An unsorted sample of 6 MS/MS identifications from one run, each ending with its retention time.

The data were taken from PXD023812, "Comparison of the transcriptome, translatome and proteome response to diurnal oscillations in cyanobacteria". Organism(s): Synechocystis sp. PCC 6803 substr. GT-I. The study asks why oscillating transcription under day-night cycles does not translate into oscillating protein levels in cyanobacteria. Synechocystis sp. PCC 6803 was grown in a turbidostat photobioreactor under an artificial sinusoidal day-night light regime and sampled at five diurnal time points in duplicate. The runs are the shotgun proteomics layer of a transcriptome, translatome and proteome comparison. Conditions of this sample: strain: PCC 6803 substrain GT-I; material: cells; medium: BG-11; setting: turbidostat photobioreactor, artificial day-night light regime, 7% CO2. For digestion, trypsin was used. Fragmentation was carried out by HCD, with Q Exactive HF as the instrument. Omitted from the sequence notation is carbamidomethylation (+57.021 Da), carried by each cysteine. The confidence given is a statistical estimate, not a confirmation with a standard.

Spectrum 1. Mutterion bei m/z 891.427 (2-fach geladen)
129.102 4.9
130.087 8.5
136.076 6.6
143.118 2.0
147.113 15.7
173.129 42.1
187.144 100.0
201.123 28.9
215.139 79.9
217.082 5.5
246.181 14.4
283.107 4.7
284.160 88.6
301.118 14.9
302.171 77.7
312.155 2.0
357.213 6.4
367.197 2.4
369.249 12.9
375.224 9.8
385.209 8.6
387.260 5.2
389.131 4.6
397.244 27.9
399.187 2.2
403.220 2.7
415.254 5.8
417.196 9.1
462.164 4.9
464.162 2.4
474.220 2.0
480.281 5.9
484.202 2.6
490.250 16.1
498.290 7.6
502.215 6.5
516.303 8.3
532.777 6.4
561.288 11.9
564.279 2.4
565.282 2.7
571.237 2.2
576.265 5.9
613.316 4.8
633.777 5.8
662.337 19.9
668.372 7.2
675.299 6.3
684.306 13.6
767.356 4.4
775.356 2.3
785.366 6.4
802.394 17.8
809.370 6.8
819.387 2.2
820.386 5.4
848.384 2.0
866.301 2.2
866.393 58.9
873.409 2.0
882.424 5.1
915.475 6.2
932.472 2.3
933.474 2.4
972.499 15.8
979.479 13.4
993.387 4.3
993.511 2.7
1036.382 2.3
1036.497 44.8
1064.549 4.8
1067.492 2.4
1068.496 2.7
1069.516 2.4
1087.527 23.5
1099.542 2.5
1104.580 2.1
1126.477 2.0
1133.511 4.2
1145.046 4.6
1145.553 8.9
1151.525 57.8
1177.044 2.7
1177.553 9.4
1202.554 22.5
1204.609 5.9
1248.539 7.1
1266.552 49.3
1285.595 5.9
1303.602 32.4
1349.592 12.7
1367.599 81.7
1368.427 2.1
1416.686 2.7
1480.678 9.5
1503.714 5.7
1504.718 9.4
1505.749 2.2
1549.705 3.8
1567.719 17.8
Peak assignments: a(2) 187.144, b(3)-18 284.160, y(13) 1367.599, b(2) 215.139, b(3) 302.171, y(8) 866.393, y(11) 1151.525, y(12) 1266.552, y(10) 1036.497, internal-LS-28 173.129, y(13)-64 1303.602, internal-LS 201.123, b(4)-18 397.244, y(11)-64 1087.527, y(12)-64 1202.554, y(6) 662.337, y(15) 1567.719, y(8)-64 802.394, y(4) 490.250, y(10)-64 972.499, y(1) 147.113, y(2) 246.181, y(13)^2 684.306, y(9) 979.479, y(13)-18 1349.592, y(5) 561.288, y(3) 375.224, y(14) 1480.678, y(15)-64 13C 1504.718, internal-SITD 417.196, y(1)-17 130.087, b(5) 516.303, b(5)-18 498.290, y(12)-18 1248.539, y(7) 809.370, y(3)-18 357.213, b(8)-18 785.366, y(13)-18^2 675.299, y(9)-64 915.475, y(11)^2 576.265, y(12)^2 633.777, b(4) 415.254, y(15)-64 1503.714, internal-TD 217.082, a(4) 387.260, precursor-18^2 882.424, y(1)-18 129.102, b(6)-18 613.316, internal-TDN(deam)G 389.131, y(11)-18 1133.511, y(15)-18 1549.705, y(14)-64 1416.686, y(15)-18^2 775.356, y(8)-18 848.384
Match: TLSITDN(deam)GIGM(ox)TADEVK
How sure: 99%
Eluted at 42.3 min

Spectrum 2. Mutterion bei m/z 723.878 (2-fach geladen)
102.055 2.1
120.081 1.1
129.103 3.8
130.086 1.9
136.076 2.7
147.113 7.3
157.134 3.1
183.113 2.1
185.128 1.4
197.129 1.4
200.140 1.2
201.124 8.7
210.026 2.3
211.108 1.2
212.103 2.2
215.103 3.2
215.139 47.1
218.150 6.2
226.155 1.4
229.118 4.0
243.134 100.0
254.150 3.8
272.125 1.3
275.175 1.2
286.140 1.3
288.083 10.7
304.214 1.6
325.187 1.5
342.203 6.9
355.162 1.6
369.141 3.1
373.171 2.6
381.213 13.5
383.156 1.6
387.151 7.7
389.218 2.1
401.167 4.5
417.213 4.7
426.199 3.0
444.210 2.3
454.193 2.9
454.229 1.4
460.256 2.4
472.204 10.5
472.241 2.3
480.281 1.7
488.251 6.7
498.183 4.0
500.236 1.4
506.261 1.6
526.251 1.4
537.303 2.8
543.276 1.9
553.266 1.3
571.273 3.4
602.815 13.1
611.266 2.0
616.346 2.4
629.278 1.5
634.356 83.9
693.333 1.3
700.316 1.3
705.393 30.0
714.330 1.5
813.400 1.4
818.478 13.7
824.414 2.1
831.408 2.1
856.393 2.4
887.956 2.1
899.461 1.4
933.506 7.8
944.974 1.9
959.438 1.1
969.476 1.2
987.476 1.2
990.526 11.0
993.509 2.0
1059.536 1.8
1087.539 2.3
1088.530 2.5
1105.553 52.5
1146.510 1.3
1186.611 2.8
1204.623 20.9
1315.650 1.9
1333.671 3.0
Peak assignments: b(2) 243.134, y(6) 634.356, y(11) 1105.553, a(2) 215.139, y(7) 705.393, y(12) 1204.623, y(8) 818.478, y(3) 381.213, y(12)^2 602.815, y(10) 990.526, internal-N(deam)GD 288.083, y(2)-17 201.124, y(9) 933.506, internal-VN(deam)GD 387.151, y(1) 147.113, b(3) 342.203, internal-PGVYA 488.251, y(2) 218.150, internal-PGVY 417.213, internal-EVN(deam)G 401.167, internal-EV 229.118, y(1)-18 129.103, internal-PGV 254.150, internal-VN(deam) 215.103, internal-LA-28 157.134, y(13) 1333.671, y(5) 537.303, y(12)-18 1186.611, imm(Y) 136.076, y(11)-17 1088.530, y(11)-18 1087.539, imm(E) 102.055, b(6)-18 611.266, y(1)-17 130.086, y(13)-18 1315.650, y(4) 480.281, b(6) 629.278, internal-APGV 325.187, b(8) 813.400, internal-LA 185.128, internal-VN(deam)G 272.125, internal-GDL 286.140, y(2)-18 200.140, internal-EV-18 211.108
Match: IEVN(deam)GDLAPGVYAK
How sure: 99%
Eluted at 42.4 min

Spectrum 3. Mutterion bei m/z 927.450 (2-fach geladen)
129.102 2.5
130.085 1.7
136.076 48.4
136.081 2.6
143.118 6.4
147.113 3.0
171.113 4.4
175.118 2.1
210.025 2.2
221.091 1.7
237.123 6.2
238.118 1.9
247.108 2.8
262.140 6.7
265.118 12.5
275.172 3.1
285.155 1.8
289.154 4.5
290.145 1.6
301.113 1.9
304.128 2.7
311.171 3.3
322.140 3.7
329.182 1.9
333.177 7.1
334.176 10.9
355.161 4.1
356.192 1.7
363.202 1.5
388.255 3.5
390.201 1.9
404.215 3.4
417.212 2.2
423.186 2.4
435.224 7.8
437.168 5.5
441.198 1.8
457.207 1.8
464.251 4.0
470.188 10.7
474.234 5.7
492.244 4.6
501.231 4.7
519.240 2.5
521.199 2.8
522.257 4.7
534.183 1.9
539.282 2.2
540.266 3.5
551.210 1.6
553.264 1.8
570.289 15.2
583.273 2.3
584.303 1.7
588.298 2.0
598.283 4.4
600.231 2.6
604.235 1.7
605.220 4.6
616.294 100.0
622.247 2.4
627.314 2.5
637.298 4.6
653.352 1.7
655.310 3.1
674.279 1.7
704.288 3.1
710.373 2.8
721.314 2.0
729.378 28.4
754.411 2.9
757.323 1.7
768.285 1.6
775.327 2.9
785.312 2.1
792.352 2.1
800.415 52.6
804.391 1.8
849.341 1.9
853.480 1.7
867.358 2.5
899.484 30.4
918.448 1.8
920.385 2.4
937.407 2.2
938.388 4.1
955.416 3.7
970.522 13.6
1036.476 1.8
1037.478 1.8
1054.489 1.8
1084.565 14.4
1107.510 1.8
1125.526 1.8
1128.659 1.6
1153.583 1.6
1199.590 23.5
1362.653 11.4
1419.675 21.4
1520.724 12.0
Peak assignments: y(6) 616.294, y(8) 800.415, imm(Y) 136.076, y(9) 899.484, y(7) 729.378, y(12) 1199.590, y(14) 1419.675, y(11) 1084.565, y(10) 970.522, internal-YT 265.118, y(15) 1520.724, y(13) 1362.653, b(3) 334.176, internal-PS(fo)AAD 470.188, b(4) 435.224, y(3) 333.177, y(2) 262.140, a(2) 143.118, internal-YT-28 237.123, b(5)-18 474.234, internal-TGYD 437.168, y(5)-18 501.231, b(5) 492.244, b(6)-18 637.298, y(6)-18 598.283, b(2) 171.113, b(9)-17 938.388, internal-PS(fo)AA 355.161, a(5) 464.251, internal-YTG 322.140, b(9) 955.416, y(4) 404.215, b(6) 655.310, y(1) 147.113, internal-YT-18 247.108, internal-YTG-18 304.128, y(5) 519.240, a(6) 627.314, b(8)-17 867.358, y(1)-18 129.102, b(9)-18 937.407, b(4)-18 417.212, internal-DNA 301.113, precursor-18^2 918.448, b(11)-18 1107.510, internal-NAV 285.155, b(10)-18 13C 1037.478, b(10) 1054.489, b(11) 1125.526, b(10)-18 1036.476, y(1)-17 130.085, internal-GY 221.091, internal-NAVA 356.192
Match: GLYTGYDNAVALPS(fo)AADK
How sure: 90%
Eluted at 46.0 min

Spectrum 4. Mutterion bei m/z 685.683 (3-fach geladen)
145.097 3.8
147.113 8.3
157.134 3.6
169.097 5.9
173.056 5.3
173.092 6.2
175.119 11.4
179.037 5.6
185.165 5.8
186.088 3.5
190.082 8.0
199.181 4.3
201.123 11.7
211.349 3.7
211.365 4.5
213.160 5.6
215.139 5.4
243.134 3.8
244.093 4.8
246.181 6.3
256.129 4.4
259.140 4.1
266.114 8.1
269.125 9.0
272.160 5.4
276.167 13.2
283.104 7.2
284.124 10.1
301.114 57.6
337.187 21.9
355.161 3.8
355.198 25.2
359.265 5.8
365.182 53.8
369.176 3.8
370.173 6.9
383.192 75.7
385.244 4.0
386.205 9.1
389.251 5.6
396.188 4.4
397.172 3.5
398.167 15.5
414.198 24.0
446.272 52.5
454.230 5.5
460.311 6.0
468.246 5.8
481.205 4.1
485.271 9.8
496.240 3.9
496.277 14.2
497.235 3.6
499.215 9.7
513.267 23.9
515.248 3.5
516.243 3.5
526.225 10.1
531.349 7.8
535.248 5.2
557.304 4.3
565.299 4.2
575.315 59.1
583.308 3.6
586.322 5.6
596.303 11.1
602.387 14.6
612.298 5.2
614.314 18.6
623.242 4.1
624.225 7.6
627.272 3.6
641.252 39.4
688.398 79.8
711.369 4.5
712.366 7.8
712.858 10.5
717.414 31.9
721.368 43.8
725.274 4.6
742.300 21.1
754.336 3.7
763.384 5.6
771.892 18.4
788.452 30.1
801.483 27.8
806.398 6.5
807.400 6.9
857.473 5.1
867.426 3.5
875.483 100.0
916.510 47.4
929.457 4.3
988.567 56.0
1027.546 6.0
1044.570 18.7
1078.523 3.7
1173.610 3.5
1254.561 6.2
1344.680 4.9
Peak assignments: y(6) 688.398, y(5) 575.315, b(3) 301.114, y(4) 446.272, y(8) 916.510, y(13)^2 721.368, internal-PGNEQD 641.252, y(7) 801.483, internal-VTPG 355.198, b(4) 414.198, b(5) 513.267, y(9) 1044.570, b(6) 614.314, y(14)^2 771.892, internal-PGNE 398.167, y(2) 276.167, internal-VT 201.123, y(1) 175.119, b(6)-18 596.303, y(13)-17^2 712.858, internal-PGNEQ 526.225, a(5) 485.271, a(4) 386.205, internal-PGN 269.125, y(13)-18^2 712.366, b(3)-18 283.104, internal-TPGN 370.173, b(12) 1254.561, y(9)-17 1027.546, internal-IV-28 185.165, a(6) 586.322, y(14)-17^2 763.384, y(3) 389.251, internal-IV 213.160, internal-GIT 272.160, internal-IT 215.139, b(2) 173.056, y(12) 1344.680, internal-NE 244.093, b(7) 711.369, b(4)-18 396.188, internal-TPG 256.129, y(5)-18 557.304, y(2)-17 259.140, b(5)-17 496.240, internal-LE 243.134, internal-GQ 186.088, b(4)-17 397.172, y(10) 1173.610
Match: N(deam)GQIVTPGNEQDILEGITR
How sure: 95%
Eluted at 57.3 min

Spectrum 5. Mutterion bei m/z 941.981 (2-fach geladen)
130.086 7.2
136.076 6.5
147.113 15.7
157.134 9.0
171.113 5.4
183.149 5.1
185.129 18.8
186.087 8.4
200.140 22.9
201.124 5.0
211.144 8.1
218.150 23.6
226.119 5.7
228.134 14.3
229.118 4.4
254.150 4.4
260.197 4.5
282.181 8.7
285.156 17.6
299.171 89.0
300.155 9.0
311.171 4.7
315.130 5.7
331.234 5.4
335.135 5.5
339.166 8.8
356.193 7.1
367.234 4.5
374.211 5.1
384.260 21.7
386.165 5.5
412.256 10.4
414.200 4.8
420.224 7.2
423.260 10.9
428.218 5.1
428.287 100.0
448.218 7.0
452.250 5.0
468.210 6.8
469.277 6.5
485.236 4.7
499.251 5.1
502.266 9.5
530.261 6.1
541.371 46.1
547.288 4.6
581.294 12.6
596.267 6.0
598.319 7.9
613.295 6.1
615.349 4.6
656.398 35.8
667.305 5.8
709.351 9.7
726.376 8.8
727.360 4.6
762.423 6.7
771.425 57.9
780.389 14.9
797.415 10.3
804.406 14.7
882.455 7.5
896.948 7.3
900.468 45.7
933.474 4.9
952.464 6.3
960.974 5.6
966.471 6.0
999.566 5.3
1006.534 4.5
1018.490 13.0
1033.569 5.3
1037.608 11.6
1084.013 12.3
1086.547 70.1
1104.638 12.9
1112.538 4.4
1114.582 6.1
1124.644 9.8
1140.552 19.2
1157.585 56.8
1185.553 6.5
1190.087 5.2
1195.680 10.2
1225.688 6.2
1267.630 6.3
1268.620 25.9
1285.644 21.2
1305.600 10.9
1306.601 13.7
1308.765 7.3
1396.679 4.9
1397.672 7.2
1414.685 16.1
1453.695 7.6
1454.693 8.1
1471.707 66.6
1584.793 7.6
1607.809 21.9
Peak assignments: y(4) 428.287, b(3) 299.171, y(9) 1086.547, y(13) 1471.707, y(7) 771.425, y(10) 1157.585, y(5) 541.371, y(8) 900.468, y(6) 656.398, y(11)-17 1268.620, y(2) 218.150, y(2)-18 200.140, a(4) 384.260, y(11) 1285.644, y(10)-17 1140.552, b(2) 185.129, internal-NLG 285.156, y(12) 1414.685, y(1) 147.113, b(8)-17 780.389, internal-NL 228.134, b(6)-17 581.294, b(4) 412.256, b(8) 797.415, b(7)-17 709.351, internal-LGE 300.155, a(2) 157.134, b(7) 726.376, internal-PLA 282.181, internal-AN 186.087, y(13)-17 1454.693, internal-LP 211.144, b(6) 598.319, y(14) 1584.793, y(13)-18 1453.695, y(8)-18 882.455, y(12)-18 13C 1397.672, y(1)-17 130.086, internal-ANLG 356.193, b(5) 469.277, y(11)-18 1267.630, b(9)-17 966.471, internal-GEQ 315.130, internal-GEQA 386.165, internal-LG 171.113, y(3) 331.234, internal-LP-28 183.149, y(2)-17 201.124, b(5)-17 452.250, y(12)-18 1396.679, precursor-17^2 933.474, internal-NLGE 414.200, internal-DL 229.118, b(10) 1112.538
Match: LANLGEQAWEN(deam)DLPLAK
How sure: 99%
Eluted at 52.5 min

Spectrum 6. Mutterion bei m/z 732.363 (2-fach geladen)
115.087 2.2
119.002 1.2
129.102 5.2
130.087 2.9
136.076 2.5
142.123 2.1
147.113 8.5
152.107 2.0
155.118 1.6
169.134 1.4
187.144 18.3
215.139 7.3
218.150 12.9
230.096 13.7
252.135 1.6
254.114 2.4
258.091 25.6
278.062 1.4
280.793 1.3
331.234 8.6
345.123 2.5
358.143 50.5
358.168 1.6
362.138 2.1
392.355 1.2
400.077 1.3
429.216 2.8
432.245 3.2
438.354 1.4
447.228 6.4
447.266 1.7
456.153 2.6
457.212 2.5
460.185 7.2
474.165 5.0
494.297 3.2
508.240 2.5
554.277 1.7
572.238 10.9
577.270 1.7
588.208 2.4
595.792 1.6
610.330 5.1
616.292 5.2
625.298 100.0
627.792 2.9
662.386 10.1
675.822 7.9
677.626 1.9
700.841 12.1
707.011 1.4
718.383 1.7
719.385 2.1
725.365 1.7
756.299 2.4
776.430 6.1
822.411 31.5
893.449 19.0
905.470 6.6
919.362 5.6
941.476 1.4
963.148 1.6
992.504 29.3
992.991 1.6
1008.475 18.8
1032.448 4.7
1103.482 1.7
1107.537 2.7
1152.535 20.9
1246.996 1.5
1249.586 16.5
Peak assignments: y(11)^2 625.298, y(9) 992.504, internal-PC 258.091, y(10) 1152.535, a(2) 187.144, y(11) 1249.586, internal-PC-28 230.096, y(2) 218.150, y(6) 662.386, y(3) 331.234, y(1) 147.113, y(12)^2 675.822, b(2) 215.139, y(8) 905.470, y(7) 776.430, y(11)-18^2 616.292, y(1)-18 129.102, internal-PCSE 474.165, y(4) 494.297, y(1)-17 130.087, internal-PCS 345.123, imm(Y) 136.076, internal-PCSEN 588.208
Match: LTPCSENPAYLAK
How sure: 99%
Eluted at 32.3 min